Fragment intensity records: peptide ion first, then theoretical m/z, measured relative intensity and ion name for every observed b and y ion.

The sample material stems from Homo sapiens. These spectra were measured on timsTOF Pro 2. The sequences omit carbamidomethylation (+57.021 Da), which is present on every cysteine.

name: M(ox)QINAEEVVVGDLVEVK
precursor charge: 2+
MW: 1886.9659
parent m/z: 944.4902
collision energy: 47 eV
375.224  75.9 y3
474.292  54.9 y4
587.376  53.4 y5
702.403  57.9 y6
759.425  99.3 y7
858.493  75.9 y8
957.562  100.0 y9
1056.630  64.6 y10
1185.672  74.4 y11
1314.715  43.6 y12
1499.795  98.5 y14

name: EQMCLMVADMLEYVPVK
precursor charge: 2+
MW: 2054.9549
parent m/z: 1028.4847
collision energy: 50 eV
343.234  41.9 y3
549.180  37.4 b4
605.366  35.0 y5
662.264  36.6 b5
793.304  22.8 b6
847.492  40.2 y7
892.373  28.9 b7
978.533  31.3 y8
1078.437  47.6 b9
1093.560  43.9 y9
1164.597  100.0 y10
1263.665  30.9 y11
1394.706  52.1 y12
1507.790  15.0 y13

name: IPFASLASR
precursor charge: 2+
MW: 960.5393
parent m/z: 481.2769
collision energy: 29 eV
262.151  47.1 y2
429.250  48.8 b4
446.272  30.0 y4
516.282  22.5 b5
533.304  76.5 y5
604.341  73.7 y6
751.410  100.0 y7
848.462  36.5 y8

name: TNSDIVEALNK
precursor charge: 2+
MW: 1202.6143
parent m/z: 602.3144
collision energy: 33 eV
303.130  55.7 b3
374.240  49.0 y3
418.157  89.1 b4
445.277  82.8 y4
574.320  100.0 y5
630.309  29.7 b6
673.388  40.6 y6
786.472  45.8 y7
901.499  25.0 y8
988.531  24.0 y9

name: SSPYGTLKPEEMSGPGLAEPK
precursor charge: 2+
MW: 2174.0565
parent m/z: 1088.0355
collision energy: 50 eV
492.209  66.9 b5
557.329  55.1 y5
593.257  100.0 b6
834.436  52.5 b8
855.457  70.4 y9
1341.635  82.2 y13

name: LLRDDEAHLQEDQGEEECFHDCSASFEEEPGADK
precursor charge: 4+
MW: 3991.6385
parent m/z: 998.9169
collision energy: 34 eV
390.198  100.0 y4
487.251  57.2 y5
596.309  69.2 b10++
660.831  63.5 b11++
718.344  84.9 b12++
813.410  60.4 b7
1084.464  93.7 b18++
1122.428  69.8 y19++
1541.606  45.9 y14